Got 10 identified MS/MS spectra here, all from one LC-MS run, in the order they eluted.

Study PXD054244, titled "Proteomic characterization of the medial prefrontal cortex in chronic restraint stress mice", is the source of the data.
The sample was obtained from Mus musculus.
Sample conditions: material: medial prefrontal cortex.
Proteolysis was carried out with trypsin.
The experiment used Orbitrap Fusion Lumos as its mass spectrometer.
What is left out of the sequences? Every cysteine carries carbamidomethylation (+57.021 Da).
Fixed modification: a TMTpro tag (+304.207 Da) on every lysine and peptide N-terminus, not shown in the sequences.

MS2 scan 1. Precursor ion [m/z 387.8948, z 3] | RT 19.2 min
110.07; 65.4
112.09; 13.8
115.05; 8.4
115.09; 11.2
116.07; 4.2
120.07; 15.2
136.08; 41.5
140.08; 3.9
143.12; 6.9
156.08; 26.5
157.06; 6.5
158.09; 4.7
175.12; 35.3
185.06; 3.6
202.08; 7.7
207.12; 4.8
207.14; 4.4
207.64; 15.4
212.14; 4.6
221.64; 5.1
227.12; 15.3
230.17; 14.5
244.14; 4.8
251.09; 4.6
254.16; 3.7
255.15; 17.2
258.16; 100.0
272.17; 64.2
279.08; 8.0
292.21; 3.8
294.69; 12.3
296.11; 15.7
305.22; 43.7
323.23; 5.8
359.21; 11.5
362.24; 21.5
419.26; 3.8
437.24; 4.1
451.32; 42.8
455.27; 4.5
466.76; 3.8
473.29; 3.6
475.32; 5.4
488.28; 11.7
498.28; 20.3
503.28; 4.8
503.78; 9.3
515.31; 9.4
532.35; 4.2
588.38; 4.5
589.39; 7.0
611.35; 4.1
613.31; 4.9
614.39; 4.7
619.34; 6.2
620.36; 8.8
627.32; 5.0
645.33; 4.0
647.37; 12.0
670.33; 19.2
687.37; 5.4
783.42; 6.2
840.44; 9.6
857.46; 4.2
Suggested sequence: GLGDSRPR, confident, 99%
Calculated monoisotopic mass: 1160.6587 Da
Error: +3.4 ppm
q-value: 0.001
Taxon: Mus musculus
Peak labels:
110.07; 65.4 none
112.09; 13.8 imm(R-17)
115.05; 8.4 none
115.09; 11.2 none
116.07; 4.2 none
120.07; 15.2 none
136.08; 41.5 none
140.08; 3.9 none
143.12; 6.9 none
156.08; 26.5 none
157.06; 6.5 none
158.09; 4.7 y1-17
175.12; 35.3 y1
185.06; 3.6 none
202.08; 7.7 none
207.12; 4.8 none
207.14; 4.4 none
207.64; 15.4 none
212.14; 4.6 none
221.64; 5.1 none
227.12; 15.3 none
230.17; 14.5 none
244.14; 4.8 none
251.09; 4.6 none
254.16; 3.7 none
255.15; 17.2 y2-17
258.16; 100.0 y4^2+
272.17; 64.2 y2
279.08; 8.0 none
292.21; 3.8 none
294.69; 12.3 none
296.11; 15.7 none
305.22; 43.7 whole tag
323.23; 5.8 none
359.21; 11.5 none
362.24; 21.5 b1
419.26; 3.8 none
437.24; 4.1 none
451.32; 42.8 none
455.27; 4.5 none
466.76; 3.8 none
473.29; 3.6 none
475.32; 5.4 b2
488.28; 11.7 none
498.28; 20.3 y4-17
503.28; 4.8 none
503.78; 9.3 none
515.31; 9.4 y4
532.35; 4.2 b3
588.38; 4.5 none
589.39; 7.0 none
611.35; 4.1 none
613.31; 4.9 y5-17
614.39; 4.7 none
619.34; 6.2 none
620.36; 8.8 none
627.32; 5.0 none
645.33; 4.0 none
647.37; 12.0 b4
670.33; 19.2 y6-17
687.37; 5.4 none
783.42; 6.2 y7-17
840.44; 9.6 none
857.46; 4.2 none

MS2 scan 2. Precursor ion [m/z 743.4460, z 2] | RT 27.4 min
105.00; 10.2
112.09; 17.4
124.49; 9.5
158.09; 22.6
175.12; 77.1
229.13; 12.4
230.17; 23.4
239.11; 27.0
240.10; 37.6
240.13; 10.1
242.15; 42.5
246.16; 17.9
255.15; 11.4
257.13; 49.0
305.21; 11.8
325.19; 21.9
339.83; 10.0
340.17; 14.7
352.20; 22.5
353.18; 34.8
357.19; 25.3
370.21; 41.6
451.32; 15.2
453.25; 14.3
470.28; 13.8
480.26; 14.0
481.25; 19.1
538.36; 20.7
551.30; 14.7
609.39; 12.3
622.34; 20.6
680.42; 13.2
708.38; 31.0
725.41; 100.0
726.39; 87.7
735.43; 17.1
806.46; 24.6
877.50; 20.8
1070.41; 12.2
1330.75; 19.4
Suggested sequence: ETSLAAASK, probable, 90%
Calculated monoisotopic mass: 1484.8696 Da
Error: +5.3 ppm
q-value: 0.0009
Taxon: Mus musculus
Peak labels:
105.00; 10.2 none
112.09; 17.4 none
124.49; 9.5 none
158.09; 22.6 none
175.12; 77.1 none
229.13; 12.4 none
230.17; 23.4 none
239.11; 27.0 none
240.10; 37.6 none
240.13; 10.1 none
242.15; 42.5 none
246.16; 17.9 none
255.15; 11.4 none
257.13; 49.0 none
305.21; 11.8 whole tag
325.19; 21.9 none
339.83; 10.0 none
340.17; 14.7 none
352.20; 22.5 none
353.18; 34.8 none
357.19; 25.3 none
370.21; 41.6 none
451.32; 15.2 y1
453.25; 14.3 none
470.28; 13.8 none
480.26; 14.0 none
481.25; 19.1 none
538.36; 20.7 y2
551.30; 14.7 none
609.39; 12.3 y3
622.34; 20.6 b3
680.42; 13.2 y4
708.38; 31.0 none
725.41; 100.0 none
726.39; 87.7 none
735.43; 17.1 b4
806.46; 24.6 b5
877.50; 20.8 b6
1070.41; 12.2 none
1330.75; 19.4 none

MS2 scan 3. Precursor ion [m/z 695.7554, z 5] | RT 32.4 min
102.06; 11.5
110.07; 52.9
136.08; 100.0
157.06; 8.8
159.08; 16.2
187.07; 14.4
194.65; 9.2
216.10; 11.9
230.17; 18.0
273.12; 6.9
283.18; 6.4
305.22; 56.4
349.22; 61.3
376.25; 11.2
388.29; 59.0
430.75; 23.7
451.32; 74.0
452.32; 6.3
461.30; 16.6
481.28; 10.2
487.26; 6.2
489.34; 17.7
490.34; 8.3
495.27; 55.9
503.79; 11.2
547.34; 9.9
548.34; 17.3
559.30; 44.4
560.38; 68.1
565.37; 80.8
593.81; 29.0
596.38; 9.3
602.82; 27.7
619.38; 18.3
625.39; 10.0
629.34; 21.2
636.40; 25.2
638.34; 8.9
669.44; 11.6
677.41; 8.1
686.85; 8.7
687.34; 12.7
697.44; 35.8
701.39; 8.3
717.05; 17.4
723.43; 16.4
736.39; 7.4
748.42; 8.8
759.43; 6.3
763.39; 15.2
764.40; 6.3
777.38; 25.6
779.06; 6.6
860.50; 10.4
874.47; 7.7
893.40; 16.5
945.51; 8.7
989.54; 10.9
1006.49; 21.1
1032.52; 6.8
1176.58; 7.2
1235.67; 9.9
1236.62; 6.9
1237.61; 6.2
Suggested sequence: AIAHYEQSADYYKGEESNSSANK, probable, 90%
Calculated monoisotopic mass: 3473.7521 Da
Error: -3.3 ppm
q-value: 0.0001
Peak labels:
102.06; 11.5 imm(E)
110.07; 52.9 imm(H)
136.08; 100.0 imm(Y)
157.06; 8.8 none
159.08; 16.2 int. SA
187.07; 14.4 int. AD
194.65; 9.2 none
216.10; 11.9 int. QS
230.17; 18.0 none
273.12; 6.9 int. SAN
283.18; 6.4 y2^2+
305.22; 56.4 whole tag
349.22; 61.3 b4^2+
376.25; 11.2 b1
388.29; 59.0 none
430.75; 23.7 b5^2+
451.32; 74.0 y1
452.32; 6.3 none
461.30; 16.6 none
481.28; 10.2 none
487.26; 6.2 none
489.34; 17.7 b2
490.34; 8.3 int. KG
495.27; 55.9 b6^2+
503.79; 11.2 none
547.34; 9.9 none
548.34; 17.3 y2-17
559.30; 44.4 b7^2+
560.38; 68.1 b3
565.37; 80.8 y2
593.81; 29.0 b8-18^2+
596.38; 9.3 int. YK
602.82; 27.7 b8^2+
619.38; 18.3 none
625.39; 10.0 none
629.34; 21.2 b9-18^2+
636.40; 25.2 y3
638.34; 8.9 b9^2+
669.44; 11.6 a4
677.41; 8.1 none
686.85; 8.7 b10-18^2+
687.34; 12.7 b10-17^2+
697.44; 35.8 b4
701.39; 8.3 none
717.05; 17.4 b13^3+
723.43; 16.4 y4
736.39; 7.4 none
748.42; 8.8 none
759.43; 6.3 none
763.39; 15.2 none
764.40; 6.3 none
777.38; 25.6 b11^2+
779.06; 6.6 none
860.50; 10.4 b5
874.47; 7.7 int. DYYK
893.40; 16.5 none
945.51; 8.7 none
989.54; 10.9 b6
1006.49; 21.1 none
1032.52; 6.8 none
1176.58; 7.2 none
1235.67; 9.9 none
1236.62; 6.9 none
1237.61; 6.2 none

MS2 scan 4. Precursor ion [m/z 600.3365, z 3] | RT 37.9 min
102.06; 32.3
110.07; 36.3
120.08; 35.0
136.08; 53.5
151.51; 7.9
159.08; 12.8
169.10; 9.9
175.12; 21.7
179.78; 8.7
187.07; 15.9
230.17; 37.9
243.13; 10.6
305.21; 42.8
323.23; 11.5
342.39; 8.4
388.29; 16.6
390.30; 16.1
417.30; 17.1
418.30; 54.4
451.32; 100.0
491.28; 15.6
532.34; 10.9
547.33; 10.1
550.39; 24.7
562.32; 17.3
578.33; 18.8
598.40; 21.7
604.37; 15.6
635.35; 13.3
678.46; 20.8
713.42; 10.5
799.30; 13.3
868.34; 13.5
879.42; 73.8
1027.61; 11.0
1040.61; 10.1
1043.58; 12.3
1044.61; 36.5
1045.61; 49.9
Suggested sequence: ICGEDLEGAVK, confident, 99%
Calculated monoisotopic mass: 1797.9792 Da
Error: +4.7 ppm
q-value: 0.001
Taxon: Mus musculus
Peak labels:
102.06; 32.3 imm(E)
110.07; 36.3 none
120.08; 35.0 none
136.08; 53.5 none
151.51; 7.9 none
159.08; 12.8 none
169.10; 9.9 none
175.12; 21.7 none
179.78; 8.7 none
187.07; 15.9 none
230.17; 37.9 none
243.13; 10.6 none
305.21; 42.8 whole tag
323.23; 11.5 none
342.39; 8.4 none
388.29; 16.6 none
390.30; 16.1 a1
417.30; 17.1 none
418.30; 54.4 b1
451.32; 100.0 y1
491.28; 15.6 none
532.34; 10.9 none
547.33; 10.1 none
550.39; 24.7 y2
562.32; 17.3 none
578.33; 18.8 b2
598.40; 21.7 none
604.37; 15.6 none
635.35; 13.3 b3
678.46; 20.8 none
713.42; 10.5 none
799.30; 13.3 none
868.34; 13.5 none
879.42; 73.8 b5
1027.61; 11.0 none
1040.61; 10.1 none
1043.58; 12.3 none
1044.61; 36.5 none
1045.61; 49.9 none

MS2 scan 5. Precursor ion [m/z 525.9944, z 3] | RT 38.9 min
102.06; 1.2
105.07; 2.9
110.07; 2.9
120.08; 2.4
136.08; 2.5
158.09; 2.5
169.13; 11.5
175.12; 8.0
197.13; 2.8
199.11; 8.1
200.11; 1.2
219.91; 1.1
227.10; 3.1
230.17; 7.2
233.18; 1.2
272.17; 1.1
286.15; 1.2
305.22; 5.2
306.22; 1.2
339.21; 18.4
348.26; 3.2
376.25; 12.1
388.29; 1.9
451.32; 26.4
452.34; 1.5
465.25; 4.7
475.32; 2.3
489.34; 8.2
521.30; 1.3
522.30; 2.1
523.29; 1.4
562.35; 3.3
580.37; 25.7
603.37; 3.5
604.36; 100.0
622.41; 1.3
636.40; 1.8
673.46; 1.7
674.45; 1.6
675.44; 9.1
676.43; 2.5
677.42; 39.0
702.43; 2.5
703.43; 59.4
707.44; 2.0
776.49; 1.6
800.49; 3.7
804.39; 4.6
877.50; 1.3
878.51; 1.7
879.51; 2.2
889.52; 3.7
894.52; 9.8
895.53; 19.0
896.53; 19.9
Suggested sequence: ALDVPVPEK, confident, 99%
Calculated monoisotopic mass: 1574.9529 Da
Error: +5.4 ppm
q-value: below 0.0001
Taxon: Mus musculus
Peak labels:
102.06; 1.2 imm(E)
105.07; 2.9 none
110.07; 2.9 none
120.08; 2.4 none
136.08; 2.5 none
158.09; 2.5 none
169.13; 11.5 int. VP-28
175.12; 8.0 none
197.13; 2.8 int. VP
199.11; 8.1 int. PE-28
200.11; 1.2 none
219.91; 1.1 none
227.10; 3.1 int. PE
230.17; 7.2 none
233.18; 1.2 none
272.17; 1.1 none
286.15; 1.2 none
305.22; 5.2 whole tag
306.22; 1.2 none
339.21; 18.4 y3^2+
348.26; 3.2 a1
376.25; 12.1 b1
388.29; 1.9 none
451.32; 26.4 y1
452.34; 1.5 none
465.25; 4.7 none
475.32; 2.3 none
489.34; 8.2 b2
521.30; 1.3 none
522.30; 2.1 none
523.29; 1.4 none
562.35; 3.3 y2-18
580.37; 25.7 y2
603.37; 3.5 none
604.36; 100.0 b3
622.41; 1.3 none
636.40; 1.8 none
673.46; 1.7 none
674.45; 1.6 none
675.44; 9.1 a4
676.43; 2.5 none
677.42; 39.0 y3
702.43; 2.5 none
703.43; 59.4 b4
707.44; 2.0 none
776.49; 1.6 y4
800.49; 3.7 b5
804.39; 4.6 none
877.50; 1.3 none
878.51; 1.7 none
879.51; 2.2 none
889.52; 3.7 none
894.52; 9.8 none
895.53; 19.0 none
896.53; 19.9 none

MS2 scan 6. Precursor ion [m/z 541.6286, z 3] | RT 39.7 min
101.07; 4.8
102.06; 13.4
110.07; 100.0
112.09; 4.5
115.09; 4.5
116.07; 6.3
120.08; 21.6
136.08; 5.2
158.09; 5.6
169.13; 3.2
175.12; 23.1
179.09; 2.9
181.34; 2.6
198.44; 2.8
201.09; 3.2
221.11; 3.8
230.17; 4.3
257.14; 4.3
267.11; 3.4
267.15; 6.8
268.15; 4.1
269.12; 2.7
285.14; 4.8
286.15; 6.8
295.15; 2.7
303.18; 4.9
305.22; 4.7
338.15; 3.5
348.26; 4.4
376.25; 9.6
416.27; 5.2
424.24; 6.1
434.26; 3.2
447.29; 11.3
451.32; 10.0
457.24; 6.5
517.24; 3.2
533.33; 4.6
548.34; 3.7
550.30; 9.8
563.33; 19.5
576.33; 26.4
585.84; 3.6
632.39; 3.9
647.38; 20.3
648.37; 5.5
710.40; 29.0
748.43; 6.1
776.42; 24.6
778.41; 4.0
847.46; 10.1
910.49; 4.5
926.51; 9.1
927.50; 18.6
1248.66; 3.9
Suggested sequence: AAEAEHFFLQR, confident, 99%
Calculated monoisotopic mass: 1621.8537 Da
Error: +6.3 ppm
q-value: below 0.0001
Taxon: Mus musculus
Peak labels:
101.07; 4.8 imm(Q)
102.06; 13.4 imm(E)
110.07; 100.0 imm(H)
112.09; 4.5 imm(R-17)
115.09; 4.5 none
116.07; 6.3 none
120.08; 21.6 imm(F)
136.08; 5.2 none
158.09; 5.6 y1-17
169.13; 3.2 none
175.12; 23.1 y1
179.09; 2.9 none
181.34; 2.6 none
198.44; 2.8 none
201.09; 3.2 int. AE
221.11; 3.8 none
230.17; 4.3 none
257.14; 4.3 int. HF-28
267.11; 3.4 none
267.15; 6.8 none
268.15; 4.1 none
269.12; 2.7 none
285.14; 4.8 int. HF
286.15; 6.8 y2-17
295.15; 2.7 int. FF
303.18; 4.9 y2
305.22; 4.7 whole tag
338.15; 3.5 none
348.26; 4.4 a1
376.25; 9.6 b1
416.27; 5.2 y3
424.24; 6.1 y6^2+
434.26; 3.2 none
447.29; 11.3 b2
451.32; 10.0 none
457.24; 6.5 b6^2+
517.24; 3.2 none
533.33; 4.6 none
548.34; 3.7 a3
550.30; 9.8 none
563.33; 19.5 y4
576.33; 26.4 b3
585.84; 3.6 none
632.39; 3.9 none
647.38; 20.3 b4
648.37; 5.5 none
710.40; 29.0 y5
748.43; 6.1 none
776.42; 24.6 b5
778.41; 4.0 none
847.46; 10.1 y6
910.49; 4.5 none
926.51; 9.1 none
927.50; 18.6 none
1248.66; 3.9 none

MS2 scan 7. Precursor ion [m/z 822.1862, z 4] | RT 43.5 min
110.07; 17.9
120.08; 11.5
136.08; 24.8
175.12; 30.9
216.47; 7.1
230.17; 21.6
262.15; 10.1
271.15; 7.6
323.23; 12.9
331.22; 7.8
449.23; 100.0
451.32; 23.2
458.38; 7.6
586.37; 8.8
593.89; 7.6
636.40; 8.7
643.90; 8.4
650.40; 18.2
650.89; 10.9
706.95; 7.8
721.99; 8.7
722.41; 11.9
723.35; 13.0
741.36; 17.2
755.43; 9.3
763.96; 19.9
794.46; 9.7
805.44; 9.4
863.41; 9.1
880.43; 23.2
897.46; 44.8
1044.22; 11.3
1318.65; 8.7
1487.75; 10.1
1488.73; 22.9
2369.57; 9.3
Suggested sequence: KFTWQLNPSEAYSLDPNEPERR, probable, 90%
Calculated monoisotopic mass: 3284.7075 Da
Error: +2.5 ppm
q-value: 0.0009
Taxon: Mus musculus
Peak labels:
110.07; 17.9 none
120.08; 11.5 imm(F)
136.08; 24.8 imm(Y)
175.12; 30.9 y1
216.47; 7.1 none
230.17; 21.6 none
262.15; 10.1 none
271.15; 7.6 none
323.23; 12.9 none
331.22; 7.8 y2
449.23; 100.0 y7^2+
451.32; 23.2 none
458.38; 7.6 none
586.37; 8.8 b4^2+
593.89; 7.6 none
636.40; 8.7 none
643.90; 8.4 none
650.40; 18.2 b5^2+
650.89; 10.9 none
706.95; 7.8 b6^2+
721.99; 8.7 none
722.41; 11.9 none
723.35; 13.0 int. PNEPER
741.36; 17.2 none
755.43; 9.3 none
763.96; 19.9 b7^2+
794.46; 9.7 none
805.44; 9.4 none
863.41; 9.1 none
880.43; 23.2 y15^2+
897.46; 44.8 y7
1044.22; 11.3 none
1318.65; 8.7 none
1487.75; 10.1 none
1488.73; 22.9 none
2369.57; 9.3 none

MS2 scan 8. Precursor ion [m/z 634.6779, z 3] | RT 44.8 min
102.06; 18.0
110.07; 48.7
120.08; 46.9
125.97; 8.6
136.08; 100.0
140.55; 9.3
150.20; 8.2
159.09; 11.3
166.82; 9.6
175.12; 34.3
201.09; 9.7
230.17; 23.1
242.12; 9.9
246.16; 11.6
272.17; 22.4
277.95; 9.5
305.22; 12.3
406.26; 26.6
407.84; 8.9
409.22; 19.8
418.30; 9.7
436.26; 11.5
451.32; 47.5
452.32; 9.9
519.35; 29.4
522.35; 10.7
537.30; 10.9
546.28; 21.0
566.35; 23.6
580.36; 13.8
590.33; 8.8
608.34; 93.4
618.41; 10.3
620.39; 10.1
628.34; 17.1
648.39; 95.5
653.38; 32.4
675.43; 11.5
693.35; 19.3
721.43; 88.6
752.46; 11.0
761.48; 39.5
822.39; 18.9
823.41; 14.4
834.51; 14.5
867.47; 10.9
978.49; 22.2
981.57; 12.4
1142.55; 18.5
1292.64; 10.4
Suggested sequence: TLELYGVEFHYAR, confident, 99%
Calculated monoisotopic mass: 1901.0008 Da
Error: +5.8 ppm
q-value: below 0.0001
Taxon: Mus musculus
Peak labels:
102.06; 18.0 imm(E)
110.07; 48.7 imm(H)
120.08; 46.9 imm(F)
125.97; 8.6 none
136.08; 100.0 imm(Y)
140.55; 9.3 none
150.20; 8.2 none
159.09; 11.3 none
166.82; 9.6 none
175.12; 34.3 y1
201.09; 9.7 none
230.17; 23.1 none
242.12; 9.9 none
246.16; 11.6 y2
272.17; 22.4 none
277.95; 9.5 none
305.22; 12.3 whole tag
406.26; 26.6 b1
407.84; 8.9 none
409.22; 19.8 y3
418.30; 9.7 none
436.26; 11.5 none
451.32; 47.5 none
452.32; 9.9 none
519.35; 29.4 b2
522.35; 10.7 none
537.30; 10.9 none
546.28; 21.0 y4
566.35; 23.6 none
580.36; 13.8 none
590.33; 8.8 none
608.34; 93.4 none
618.41; 10.3 none
620.39; 10.1 a3
628.34; 17.1 none
648.39; 95.5 b3
653.38; 32.4 none
675.43; 11.5 none
693.35; 19.3 y5
721.43; 88.6 none
752.46; 11.0 none
761.48; 39.5 b4
822.39; 18.9 y6
823.41; 14.4 none
834.51; 14.5 none
867.47; 10.9 none
978.49; 22.2 y8
981.57; 12.4 b6
1142.55; 18.5 none
1292.64; 10.4 none
Apparently also in the isolation window: MTAILTTDVSDK/3 at m/z 635.03, with 451.32 y1, 566.35 y2, 608.34 b3, 653.38 y3, 721.43 b4, 752.46 y4, 834.51 b5

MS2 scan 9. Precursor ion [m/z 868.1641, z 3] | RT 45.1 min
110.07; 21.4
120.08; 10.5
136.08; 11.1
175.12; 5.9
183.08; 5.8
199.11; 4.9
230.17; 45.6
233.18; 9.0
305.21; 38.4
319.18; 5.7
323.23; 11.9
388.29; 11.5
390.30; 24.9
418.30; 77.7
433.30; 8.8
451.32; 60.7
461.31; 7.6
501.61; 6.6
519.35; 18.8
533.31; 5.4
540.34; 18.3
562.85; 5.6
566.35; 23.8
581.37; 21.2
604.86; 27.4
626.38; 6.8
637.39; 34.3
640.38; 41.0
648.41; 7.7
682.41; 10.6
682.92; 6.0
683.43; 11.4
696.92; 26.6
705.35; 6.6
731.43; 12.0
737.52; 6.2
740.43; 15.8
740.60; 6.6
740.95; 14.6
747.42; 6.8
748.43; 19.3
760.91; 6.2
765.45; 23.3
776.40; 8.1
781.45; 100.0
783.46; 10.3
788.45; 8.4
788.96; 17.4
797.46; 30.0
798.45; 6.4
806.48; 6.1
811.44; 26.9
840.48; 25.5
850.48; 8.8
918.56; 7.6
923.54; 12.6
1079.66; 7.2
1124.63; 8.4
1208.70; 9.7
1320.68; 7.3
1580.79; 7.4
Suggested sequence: KQVDEALSNMIQADK, confident, 99%
Calculated monoisotopic mass: 2601.4618 Da
Error: +3.3 ppm
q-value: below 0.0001
Taxon: Mus musculus
Peak labels:
110.07; 21.4 none
120.08; 10.5 none
136.08; 11.1 none
175.12; 5.9 none
183.08; 5.8 none
199.11; 4.9 none
230.17; 45.6 none
233.18; 9.0 none
305.21; 38.4 whole tag
319.18; 5.7 none
323.23; 11.9 none
388.29; 11.5 none
390.30; 24.9 none
418.30; 77.7 none
433.30; 8.8 b2^2+
451.32; 60.7 y1
461.31; 7.6 none
501.61; 6.6 none
519.35; 18.8 none
533.31; 5.4 none
540.34; 18.3 b4^2+
562.85; 5.6 none
566.35; 23.8 y2
581.37; 21.2 none
604.86; 27.4 b5^2+
626.38; 6.8 none
637.39; 34.3 y3
640.38; 41.0 b6^2+
648.41; 7.7 none
682.41; 10.6 none
682.92; 6.0 none
683.43; 11.4 none
696.92; 26.6 b7^2+
705.35; 6.6 none
731.43; 12.0 b8-18^2+
737.52; 6.2 b1
740.43; 15.8 b8^2+
740.60; 6.6 none
740.95; 14.6 none
747.42; 6.8 y4-18
748.43; 19.3 y4-17
760.91; 6.2 none
765.45; 23.3 y4
776.40; 8.1 none
781.45; 100.0 none
783.46; 10.3 none
788.45; 8.4 b9-18^2+
788.96; 17.4 b9-17^2+
797.46; 30.0 b9^2+
798.45; 6.4 none
806.48; 6.1 none
811.44; 26.9 none
840.48; 25.5 none
850.48; 8.8 none
918.56; 7.6 none
923.54; 12.6 none
1079.66; 7.2 b4
1124.63; 8.4 none
1208.70; 9.7 b5
1320.68; 7.3 none
1580.79; 7.4 none

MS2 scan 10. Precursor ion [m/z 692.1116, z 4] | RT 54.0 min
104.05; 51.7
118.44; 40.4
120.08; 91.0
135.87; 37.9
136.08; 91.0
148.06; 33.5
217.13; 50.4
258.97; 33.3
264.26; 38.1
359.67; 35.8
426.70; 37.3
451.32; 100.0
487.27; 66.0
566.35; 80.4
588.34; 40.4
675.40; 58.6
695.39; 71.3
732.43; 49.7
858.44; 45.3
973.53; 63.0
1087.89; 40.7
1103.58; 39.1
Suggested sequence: LEGAGSATIAEVEMPFYEDK, probable, 90%
Calculated monoisotopic mass: 2764.4126 Da
Error: +1.7 ppm
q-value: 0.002
Taxon: Mus musculus
Peak labels:
104.05; 51.7 imm(M)
118.44; 40.4 none
120.08; 91.0 imm(F)
135.87; 37.9 none
136.08; 91.0 imm(Y)
148.06; 33.5 none
217.13; 50.4 none
258.97; 33.3 none
264.26; 38.1 none
359.67; 35.8 none
426.70; 37.3 none
451.32; 100.0 y1
487.27; 66.0 none
566.35; 80.4 y2
588.34; 40.4 none
675.40; 58.6 b4
695.39; 71.3 y3
732.43; 49.7 b5
858.44; 45.3 y4
973.53; 63.0 b8-18
1087.89; 40.7 none
1103.58; 39.1 none